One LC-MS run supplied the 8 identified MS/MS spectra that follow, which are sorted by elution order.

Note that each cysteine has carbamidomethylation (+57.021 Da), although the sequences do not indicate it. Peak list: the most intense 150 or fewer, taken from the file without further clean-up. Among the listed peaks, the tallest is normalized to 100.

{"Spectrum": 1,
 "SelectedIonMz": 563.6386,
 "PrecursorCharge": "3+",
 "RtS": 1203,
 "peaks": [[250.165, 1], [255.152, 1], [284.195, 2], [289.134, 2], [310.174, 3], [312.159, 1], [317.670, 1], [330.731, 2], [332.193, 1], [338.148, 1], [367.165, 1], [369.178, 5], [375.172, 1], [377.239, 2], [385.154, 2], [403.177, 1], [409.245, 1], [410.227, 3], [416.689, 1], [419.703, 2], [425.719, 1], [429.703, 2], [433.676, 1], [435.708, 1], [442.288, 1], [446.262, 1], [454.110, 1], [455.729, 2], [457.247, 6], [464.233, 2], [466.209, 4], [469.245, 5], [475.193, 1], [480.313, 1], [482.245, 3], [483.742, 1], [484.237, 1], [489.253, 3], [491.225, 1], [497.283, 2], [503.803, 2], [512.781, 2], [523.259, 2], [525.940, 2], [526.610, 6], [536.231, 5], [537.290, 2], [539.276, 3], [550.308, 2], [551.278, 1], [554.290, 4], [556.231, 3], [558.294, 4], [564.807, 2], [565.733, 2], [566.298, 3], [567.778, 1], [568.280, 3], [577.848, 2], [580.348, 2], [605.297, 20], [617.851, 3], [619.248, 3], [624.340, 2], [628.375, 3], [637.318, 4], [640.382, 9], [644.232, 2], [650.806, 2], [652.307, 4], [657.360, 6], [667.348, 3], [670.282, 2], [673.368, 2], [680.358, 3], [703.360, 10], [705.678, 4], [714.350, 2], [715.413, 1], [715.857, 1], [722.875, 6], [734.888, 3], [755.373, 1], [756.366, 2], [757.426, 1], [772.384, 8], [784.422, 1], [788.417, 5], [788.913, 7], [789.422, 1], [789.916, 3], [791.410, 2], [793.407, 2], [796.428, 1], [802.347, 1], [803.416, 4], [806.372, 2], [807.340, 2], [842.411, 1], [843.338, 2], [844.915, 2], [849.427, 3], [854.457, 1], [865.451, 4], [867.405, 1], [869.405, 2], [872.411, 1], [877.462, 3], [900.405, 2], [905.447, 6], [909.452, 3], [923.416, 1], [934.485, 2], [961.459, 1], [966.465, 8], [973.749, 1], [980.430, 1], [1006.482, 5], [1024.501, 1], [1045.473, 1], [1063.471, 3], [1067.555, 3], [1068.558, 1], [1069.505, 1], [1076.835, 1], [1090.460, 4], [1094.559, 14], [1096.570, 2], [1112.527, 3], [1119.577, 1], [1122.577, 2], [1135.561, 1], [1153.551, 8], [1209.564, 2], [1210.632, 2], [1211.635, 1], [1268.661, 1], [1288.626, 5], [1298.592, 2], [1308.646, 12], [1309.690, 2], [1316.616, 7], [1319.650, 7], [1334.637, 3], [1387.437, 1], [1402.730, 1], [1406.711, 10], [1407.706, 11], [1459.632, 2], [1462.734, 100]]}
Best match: LLGPVDKGHDVTFYK
Match confidence: firm, 99%
Peak annotations: 284.195 (b3); 310.174 (y2); 369.178 (int(GPVD)); 457.247 (y3); 480.313 (b5); 483.742 (y8++); 525.940 (y14+++); 539.276 (y9-NH3++); 558.294 (y4); 605.297 (y10++); 657.360 (y5); 703.360 (y12++); 722.875 (y13-H2O++); 755.373 (y6-NH3); 772.384 (y6); 788.417 (y14++); 788.913 (y14++ 13C); 789.422 (y14++ 13C2); 909.452 (y7); 966.465 (y8); 1094.559 (y9); 1209.564 (y10); 1308.646 (y11); 1462.734 (y13)

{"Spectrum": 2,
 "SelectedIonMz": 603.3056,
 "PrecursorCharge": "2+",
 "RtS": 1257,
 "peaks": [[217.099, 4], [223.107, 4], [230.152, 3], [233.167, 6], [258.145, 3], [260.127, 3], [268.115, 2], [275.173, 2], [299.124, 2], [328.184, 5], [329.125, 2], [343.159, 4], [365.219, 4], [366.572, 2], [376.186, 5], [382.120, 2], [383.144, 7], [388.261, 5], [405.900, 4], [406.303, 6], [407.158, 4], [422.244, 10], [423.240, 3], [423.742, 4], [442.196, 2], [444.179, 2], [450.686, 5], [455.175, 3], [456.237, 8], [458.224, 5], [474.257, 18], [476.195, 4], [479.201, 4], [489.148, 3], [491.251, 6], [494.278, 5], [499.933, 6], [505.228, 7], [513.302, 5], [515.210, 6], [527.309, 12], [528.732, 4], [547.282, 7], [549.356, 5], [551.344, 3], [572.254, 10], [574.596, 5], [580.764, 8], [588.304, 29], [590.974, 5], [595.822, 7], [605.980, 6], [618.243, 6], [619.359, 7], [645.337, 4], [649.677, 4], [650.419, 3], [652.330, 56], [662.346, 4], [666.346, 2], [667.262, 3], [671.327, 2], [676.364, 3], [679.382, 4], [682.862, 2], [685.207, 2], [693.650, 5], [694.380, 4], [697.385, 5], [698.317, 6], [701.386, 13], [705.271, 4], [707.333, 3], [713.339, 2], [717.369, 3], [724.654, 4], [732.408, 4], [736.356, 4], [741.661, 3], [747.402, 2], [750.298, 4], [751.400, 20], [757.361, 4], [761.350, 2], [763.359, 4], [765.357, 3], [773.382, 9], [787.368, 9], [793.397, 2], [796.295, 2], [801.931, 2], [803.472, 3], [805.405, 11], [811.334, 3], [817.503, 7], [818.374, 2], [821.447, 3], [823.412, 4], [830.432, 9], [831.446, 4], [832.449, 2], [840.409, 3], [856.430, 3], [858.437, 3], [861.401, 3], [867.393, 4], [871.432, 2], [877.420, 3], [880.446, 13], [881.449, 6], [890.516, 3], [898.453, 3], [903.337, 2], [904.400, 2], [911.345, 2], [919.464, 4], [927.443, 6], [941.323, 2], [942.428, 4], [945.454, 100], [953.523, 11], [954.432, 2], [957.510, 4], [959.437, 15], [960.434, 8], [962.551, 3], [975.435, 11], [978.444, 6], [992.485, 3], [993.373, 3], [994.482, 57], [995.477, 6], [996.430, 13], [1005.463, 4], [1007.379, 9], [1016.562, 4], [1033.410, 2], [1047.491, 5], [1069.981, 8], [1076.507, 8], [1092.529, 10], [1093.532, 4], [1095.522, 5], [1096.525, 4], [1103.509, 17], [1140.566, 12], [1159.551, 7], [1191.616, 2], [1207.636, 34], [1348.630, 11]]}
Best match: LFDEINPETK
Match confidence: firm, 99%
Peak annotations: 230.152 (y2-H2O); 233.167 (a2); 376.186 (b3); 442.196 (int(NPET)); 456.237 (y4-H2O); 474.257 (y4); 505.228 (b4); 588.304 (y5); 701.386 (y6); 830.432 (y7); 927.443 (y8-H2O); 945.454 (y8); 1092.529 (y9); 1093.532 (y9 13C)

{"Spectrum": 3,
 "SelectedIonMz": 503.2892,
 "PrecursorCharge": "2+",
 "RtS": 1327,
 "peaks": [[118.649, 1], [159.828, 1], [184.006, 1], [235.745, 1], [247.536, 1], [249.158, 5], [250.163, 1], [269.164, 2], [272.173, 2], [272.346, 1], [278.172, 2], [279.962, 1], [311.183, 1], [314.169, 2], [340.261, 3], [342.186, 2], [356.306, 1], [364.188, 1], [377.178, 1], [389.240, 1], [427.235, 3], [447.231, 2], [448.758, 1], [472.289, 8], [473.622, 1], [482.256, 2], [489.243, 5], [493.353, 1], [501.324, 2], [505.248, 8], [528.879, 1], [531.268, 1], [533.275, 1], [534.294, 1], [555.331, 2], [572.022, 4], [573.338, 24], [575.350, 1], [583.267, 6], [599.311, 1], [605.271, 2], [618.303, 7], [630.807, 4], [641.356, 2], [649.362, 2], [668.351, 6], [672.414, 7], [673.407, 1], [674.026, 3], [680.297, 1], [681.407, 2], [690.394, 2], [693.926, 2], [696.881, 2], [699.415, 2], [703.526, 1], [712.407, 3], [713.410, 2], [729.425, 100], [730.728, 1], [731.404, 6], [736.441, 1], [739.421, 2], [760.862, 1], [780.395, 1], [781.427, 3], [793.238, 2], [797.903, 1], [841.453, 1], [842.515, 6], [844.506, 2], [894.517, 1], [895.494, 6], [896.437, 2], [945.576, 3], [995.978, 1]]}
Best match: YLGVTLSPR
Match confidence: firm, 99%
Peak annotations: 249.158 (a2); 250.163 (a2 13C); 272.173 (y2); 278.172 (y5-H2O++); 472.289 (y4); 534.294 (b5); 555.331 (y5-H2O); 573.338 (y5); 672.414 (y6); 712.407 (y7-NH3); 713.410 (y7-NH3 13C); 729.425 (y7); 842.515 (y8)

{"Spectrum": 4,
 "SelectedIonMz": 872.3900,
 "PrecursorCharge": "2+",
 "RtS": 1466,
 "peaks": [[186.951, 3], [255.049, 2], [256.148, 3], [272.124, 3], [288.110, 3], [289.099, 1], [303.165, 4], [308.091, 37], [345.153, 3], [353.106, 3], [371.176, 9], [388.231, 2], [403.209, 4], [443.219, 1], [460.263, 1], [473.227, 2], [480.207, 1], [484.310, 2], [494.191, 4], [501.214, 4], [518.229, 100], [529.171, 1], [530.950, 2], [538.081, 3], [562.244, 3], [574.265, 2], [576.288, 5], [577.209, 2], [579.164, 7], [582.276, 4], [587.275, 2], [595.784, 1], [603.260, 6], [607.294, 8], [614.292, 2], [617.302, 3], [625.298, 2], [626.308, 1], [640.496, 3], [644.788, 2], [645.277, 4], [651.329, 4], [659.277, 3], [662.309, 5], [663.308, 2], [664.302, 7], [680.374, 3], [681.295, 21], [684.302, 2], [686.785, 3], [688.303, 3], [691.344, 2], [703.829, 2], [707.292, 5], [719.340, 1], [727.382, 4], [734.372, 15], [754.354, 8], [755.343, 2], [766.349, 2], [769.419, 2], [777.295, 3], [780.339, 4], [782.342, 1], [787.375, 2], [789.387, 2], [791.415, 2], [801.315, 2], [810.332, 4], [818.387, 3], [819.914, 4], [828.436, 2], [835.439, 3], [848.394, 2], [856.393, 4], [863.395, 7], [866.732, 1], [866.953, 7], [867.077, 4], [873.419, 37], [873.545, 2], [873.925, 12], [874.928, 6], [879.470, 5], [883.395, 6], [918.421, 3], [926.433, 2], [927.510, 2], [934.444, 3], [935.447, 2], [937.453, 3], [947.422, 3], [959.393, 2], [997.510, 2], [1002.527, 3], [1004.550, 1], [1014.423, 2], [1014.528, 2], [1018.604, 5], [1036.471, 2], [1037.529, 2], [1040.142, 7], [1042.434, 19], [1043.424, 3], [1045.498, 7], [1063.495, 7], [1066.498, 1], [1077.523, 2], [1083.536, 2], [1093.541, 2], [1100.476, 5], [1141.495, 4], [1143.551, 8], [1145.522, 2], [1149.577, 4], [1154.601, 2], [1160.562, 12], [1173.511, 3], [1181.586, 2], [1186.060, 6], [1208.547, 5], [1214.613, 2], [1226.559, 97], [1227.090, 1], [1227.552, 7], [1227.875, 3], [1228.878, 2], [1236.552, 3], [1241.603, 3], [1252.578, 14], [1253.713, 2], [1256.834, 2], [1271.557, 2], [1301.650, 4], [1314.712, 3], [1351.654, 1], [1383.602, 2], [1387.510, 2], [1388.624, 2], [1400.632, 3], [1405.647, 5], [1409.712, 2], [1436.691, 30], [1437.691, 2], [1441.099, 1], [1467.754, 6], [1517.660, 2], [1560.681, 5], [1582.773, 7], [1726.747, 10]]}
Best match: AICQEGKFEYPICE
Match confidence: firm, 99%
Peak annotations: 289.099 (int(CQ)); 308.091 (y2); 345.153 (b3); 371.176 (int(PIC)); 473.227 (b4); 518.229 (y4); 659.277 (b6); 662.309 (b11++); 681.295 (y5); 780.339 (y12++); 787.375 (b7); 810.332 (y6); 863.395 (parent-H2O++); 934.444 (b8); 935.447 (b8 13C); 1045.498 (b9-H2O); 1063.495 (b9); 1208.547 (b10-H2O); 1226.559 (b10); 1227.552 (b10 13C); 1271.557 (y10); 1436.691 (b12); 1437.691 (b12 13C)

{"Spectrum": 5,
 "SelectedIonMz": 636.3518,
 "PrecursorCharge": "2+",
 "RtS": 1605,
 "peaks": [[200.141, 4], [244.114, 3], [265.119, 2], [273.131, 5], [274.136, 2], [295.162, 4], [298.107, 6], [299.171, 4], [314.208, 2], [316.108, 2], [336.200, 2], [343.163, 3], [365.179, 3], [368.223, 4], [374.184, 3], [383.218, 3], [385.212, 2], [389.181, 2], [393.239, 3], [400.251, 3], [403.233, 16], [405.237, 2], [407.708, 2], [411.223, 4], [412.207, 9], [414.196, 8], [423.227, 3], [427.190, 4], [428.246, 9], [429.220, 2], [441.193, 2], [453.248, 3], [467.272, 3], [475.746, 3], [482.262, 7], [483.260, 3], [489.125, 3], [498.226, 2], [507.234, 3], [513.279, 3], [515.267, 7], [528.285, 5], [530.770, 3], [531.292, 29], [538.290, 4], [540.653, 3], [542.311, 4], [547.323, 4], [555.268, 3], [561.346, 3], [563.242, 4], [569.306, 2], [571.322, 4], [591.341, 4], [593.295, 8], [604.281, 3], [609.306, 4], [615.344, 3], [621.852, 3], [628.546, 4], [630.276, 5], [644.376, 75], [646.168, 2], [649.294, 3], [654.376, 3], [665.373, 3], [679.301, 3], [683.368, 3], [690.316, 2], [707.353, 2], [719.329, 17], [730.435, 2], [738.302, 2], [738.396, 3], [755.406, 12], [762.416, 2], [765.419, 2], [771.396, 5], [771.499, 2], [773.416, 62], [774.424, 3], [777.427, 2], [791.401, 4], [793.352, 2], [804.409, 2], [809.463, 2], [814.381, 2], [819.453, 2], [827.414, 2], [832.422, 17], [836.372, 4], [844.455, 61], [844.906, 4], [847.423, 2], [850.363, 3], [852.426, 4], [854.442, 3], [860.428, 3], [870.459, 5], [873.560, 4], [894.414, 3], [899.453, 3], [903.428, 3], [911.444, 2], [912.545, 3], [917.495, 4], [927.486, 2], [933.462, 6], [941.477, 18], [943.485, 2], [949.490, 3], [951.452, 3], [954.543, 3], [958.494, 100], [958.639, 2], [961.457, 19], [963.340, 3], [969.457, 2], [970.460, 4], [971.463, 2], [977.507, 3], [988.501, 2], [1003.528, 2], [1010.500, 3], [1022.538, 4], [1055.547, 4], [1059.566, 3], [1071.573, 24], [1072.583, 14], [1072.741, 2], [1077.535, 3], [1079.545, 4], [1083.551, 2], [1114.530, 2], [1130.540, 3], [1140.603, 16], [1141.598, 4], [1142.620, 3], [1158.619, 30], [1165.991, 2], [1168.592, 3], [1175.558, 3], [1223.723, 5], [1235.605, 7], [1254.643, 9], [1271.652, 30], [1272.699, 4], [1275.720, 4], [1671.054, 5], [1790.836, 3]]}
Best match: LSLNAELQLDR
Match confidence: firm, 99%
Peak annotations: 299.171 (int(LNA)); 314.208 (b3); 403.233 (y3); 411.223 (b4-NH3); 428.246 (b4); 482.262 (b5-NH3); 513.279 (y4-H2O); 531.292 (y4); 644.376 (y5); 755.406 (y6-H2O); 773.416 (y6); 774.424 (y6 13C); 827.414 (y7-NH3); 844.455 (y7); 941.477 (y8-NH3); 958.494 (y8); 1071.573 (y9); 1072.583 (y9 13C); 1140.603 (y10-H2O); 1141.598 (y10-H2O 13C); 1158.619 (y10)

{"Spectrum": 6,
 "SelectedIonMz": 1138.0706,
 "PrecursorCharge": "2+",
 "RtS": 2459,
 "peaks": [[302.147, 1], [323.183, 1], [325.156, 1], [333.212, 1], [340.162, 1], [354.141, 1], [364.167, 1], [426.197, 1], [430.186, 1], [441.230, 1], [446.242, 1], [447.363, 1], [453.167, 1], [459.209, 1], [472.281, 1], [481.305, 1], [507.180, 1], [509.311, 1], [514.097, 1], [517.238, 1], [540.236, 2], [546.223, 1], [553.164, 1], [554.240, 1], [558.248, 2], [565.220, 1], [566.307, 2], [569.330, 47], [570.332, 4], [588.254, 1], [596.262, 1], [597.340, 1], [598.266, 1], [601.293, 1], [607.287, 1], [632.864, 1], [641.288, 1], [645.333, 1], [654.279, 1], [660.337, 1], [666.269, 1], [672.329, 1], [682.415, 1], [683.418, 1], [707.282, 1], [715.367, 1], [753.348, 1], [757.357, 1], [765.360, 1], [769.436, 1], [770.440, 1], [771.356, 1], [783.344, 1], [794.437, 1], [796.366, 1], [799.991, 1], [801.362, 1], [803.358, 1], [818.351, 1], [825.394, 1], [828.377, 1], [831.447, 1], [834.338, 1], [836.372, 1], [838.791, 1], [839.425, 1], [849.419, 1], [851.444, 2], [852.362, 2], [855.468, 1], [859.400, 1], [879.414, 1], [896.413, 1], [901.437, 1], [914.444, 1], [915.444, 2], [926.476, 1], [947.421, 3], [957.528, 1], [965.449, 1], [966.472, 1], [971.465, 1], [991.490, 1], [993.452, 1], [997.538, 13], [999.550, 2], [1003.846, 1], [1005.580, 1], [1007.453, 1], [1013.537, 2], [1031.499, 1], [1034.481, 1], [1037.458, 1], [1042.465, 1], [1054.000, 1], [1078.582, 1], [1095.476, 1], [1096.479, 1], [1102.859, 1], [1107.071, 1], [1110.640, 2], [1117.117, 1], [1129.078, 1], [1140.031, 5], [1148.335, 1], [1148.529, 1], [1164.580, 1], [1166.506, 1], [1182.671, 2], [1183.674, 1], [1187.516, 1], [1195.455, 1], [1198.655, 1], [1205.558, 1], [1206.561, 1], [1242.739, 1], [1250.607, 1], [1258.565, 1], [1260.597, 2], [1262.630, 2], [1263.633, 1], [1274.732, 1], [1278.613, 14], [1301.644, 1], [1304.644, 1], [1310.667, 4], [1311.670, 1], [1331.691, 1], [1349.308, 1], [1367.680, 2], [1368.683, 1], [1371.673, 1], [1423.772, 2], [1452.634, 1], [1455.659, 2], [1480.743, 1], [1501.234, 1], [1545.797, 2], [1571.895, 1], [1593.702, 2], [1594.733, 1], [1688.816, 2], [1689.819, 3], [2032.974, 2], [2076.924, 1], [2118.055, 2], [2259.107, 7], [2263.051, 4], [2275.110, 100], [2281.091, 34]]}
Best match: GTEAAGAM[+15.9949]FLEAIPMSIPPEVK
Match confidence: good, 90%
Peak annotations: 430.186 (b5); 472.281 (y4); 540.236 (b7-H2O); 558.248 (b7); 569.330 (y5); 570.332 (y5 13C); 641.288 (b8-CH4SO); 682.415 (y6); 683.418 (y6 13C); 769.436 (y7); 834.338 (b9-H2O); 852.362 (b9); 901.437 (b10-CH4SO); 947.421 (b10-H2O); 965.449 (b10); 997.538 (y9); 1110.640 (y10); 1129.078 (parent-H2O++); 1250.607 (a13); 1260.597 (b13-H2O); 1278.613 (b13); 1423.772 (y13); 1593.702 (b16); 1688.816 (b17-H2O); 1689.819 (b17-H2O 13C)

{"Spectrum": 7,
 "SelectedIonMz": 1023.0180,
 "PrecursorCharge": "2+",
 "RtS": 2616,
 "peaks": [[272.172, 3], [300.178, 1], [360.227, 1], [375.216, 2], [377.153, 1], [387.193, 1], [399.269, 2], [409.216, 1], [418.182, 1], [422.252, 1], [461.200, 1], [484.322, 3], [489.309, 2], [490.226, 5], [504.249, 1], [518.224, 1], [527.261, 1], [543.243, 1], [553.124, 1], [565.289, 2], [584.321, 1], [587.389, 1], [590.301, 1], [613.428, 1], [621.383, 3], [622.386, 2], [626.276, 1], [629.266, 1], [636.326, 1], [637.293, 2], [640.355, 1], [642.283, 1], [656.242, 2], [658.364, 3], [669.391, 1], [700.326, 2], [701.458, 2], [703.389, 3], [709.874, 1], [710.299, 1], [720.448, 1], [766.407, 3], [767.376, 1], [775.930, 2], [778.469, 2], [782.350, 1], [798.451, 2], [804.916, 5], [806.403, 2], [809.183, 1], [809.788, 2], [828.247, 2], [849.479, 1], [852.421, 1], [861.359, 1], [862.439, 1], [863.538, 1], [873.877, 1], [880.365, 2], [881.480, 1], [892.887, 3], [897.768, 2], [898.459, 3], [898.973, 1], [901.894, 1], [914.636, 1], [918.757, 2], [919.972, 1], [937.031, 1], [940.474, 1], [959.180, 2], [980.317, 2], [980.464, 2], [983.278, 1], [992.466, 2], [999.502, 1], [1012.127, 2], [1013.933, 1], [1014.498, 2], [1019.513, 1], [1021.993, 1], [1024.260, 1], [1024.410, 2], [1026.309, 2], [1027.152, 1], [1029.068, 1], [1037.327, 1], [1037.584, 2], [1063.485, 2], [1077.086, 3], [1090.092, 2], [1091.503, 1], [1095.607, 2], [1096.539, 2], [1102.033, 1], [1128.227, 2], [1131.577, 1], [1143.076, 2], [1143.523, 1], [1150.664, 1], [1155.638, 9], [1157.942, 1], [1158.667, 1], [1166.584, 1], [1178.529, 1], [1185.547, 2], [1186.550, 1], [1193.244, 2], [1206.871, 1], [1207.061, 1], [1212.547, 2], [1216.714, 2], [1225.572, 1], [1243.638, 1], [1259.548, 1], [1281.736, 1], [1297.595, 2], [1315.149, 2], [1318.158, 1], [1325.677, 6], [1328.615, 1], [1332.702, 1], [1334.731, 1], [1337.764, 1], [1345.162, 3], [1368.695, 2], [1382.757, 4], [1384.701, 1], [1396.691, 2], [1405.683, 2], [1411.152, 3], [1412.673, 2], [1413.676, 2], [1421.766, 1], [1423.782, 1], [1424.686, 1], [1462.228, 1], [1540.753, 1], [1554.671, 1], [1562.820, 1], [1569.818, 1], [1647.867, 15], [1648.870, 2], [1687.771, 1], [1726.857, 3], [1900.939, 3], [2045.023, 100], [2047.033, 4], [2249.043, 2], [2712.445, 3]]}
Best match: SYFPESWLWEVHLVPR
Match confidence: good, 90%
Peak annotations: 272.172 (y2); 484.322 (y4); 621.383 (y5); 622.386 (y5 13C); 720.448 (y6); 849.479 (y7); 1014.498 (parent-NH3++); 1178.529 (b9-H2O); 1334.731 (y10); 1421.766 (y11); 1647.867 (y13); 1648.870 (y13 13C); 2045.023 (parent)

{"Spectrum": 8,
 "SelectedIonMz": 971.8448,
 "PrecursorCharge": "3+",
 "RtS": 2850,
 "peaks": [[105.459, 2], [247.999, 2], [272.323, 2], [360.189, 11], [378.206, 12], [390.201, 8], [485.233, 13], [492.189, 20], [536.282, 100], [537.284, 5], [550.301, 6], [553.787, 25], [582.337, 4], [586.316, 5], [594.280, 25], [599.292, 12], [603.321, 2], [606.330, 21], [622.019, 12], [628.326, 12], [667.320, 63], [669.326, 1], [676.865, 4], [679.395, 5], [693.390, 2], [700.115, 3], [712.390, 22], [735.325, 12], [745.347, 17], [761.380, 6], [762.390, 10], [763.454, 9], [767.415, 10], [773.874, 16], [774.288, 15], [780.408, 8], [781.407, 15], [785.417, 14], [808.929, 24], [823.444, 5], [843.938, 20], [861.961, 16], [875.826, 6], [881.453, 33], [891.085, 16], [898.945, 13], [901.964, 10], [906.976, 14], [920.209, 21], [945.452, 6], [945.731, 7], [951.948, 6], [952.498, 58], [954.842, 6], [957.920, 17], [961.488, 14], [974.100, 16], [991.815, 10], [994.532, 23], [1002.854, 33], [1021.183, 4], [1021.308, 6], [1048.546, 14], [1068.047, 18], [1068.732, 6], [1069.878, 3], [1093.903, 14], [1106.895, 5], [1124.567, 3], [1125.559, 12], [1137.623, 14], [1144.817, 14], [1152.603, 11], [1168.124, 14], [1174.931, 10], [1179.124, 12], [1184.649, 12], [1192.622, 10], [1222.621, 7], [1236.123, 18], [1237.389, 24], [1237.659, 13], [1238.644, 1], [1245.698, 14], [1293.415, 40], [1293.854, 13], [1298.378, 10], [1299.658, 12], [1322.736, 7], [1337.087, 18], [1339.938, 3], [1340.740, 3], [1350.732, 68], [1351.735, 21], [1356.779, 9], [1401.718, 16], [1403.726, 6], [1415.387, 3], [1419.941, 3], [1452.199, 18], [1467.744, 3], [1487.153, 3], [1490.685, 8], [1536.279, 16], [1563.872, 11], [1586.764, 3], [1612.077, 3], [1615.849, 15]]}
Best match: DTTILHLSENLLYTFSLATLMPYTR
Match confidence: good, 90%
Peak annotations: 536.282 (y4); 537.284 (y4 13C); 553.787 (b10-H2O++); 667.320 (y5); 762.390 (y6-H2O); 773.874 (y13-NH3++); 780.408 (y6); 881.453 (y7); 952.498 (y8); 1048.546 (y9-NH3); 1124.567 (b10); 1152.603 (y10); 1237.659 (b11); 1299.658 (y11); 1322.736 (a12); 1350.732 (b12); 1351.735 (b12 13C)

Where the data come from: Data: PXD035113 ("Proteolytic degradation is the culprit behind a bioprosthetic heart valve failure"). Sample from Homo sapiens. Proteins were subjected to digestion with trypsin. The instrument used was maXis.